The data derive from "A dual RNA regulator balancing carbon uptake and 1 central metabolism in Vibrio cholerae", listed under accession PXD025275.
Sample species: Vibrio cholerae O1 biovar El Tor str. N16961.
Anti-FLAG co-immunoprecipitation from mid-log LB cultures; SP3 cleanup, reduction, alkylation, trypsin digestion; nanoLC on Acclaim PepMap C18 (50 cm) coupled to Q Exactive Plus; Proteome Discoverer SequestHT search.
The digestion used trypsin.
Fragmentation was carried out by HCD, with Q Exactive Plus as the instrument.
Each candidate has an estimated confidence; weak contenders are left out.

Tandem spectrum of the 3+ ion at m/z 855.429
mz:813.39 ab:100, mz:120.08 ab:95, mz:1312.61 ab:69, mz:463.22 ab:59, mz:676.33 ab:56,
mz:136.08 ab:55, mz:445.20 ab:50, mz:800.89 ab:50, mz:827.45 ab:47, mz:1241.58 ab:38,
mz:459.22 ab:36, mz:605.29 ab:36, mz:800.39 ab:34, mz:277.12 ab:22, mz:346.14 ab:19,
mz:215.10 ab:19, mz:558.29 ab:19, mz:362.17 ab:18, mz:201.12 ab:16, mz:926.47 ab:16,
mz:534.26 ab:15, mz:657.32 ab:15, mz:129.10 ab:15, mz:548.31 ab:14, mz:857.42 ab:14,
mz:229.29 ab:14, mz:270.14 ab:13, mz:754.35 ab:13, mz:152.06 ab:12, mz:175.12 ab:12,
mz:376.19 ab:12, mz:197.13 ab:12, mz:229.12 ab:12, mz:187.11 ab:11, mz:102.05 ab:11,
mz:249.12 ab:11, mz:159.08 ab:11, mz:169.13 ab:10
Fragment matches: y1 at 175.12, y4 at 376.19, y6 at 534.26, y7 at 605.29, y8 at 676.33, y9 at 813.39, y10 at 926.47, y13 at 1241.58, y14 at 1312.61, y17^2 at 800.39, b2 at 215.10, b3 at 362.17, b4 at 463.22, b4-H2O at 445.20, b5-H2O at 558.29, a2 at 187.11, internal AS at 159.08, internal IS at 201.12, internal FT at 249.12, internal FE at 277.12, immonium E at 102.05, immonium F at 120.08, y17^2 iso1 at 800.89
Top hit: VDFTIFEISSIASNNIHAAASSGGR - 0.99
Modifications: none
Chemical formula: C111H174N32O38
Intensity explained: 72%
Backbone bonds with an ion: 13 of 24
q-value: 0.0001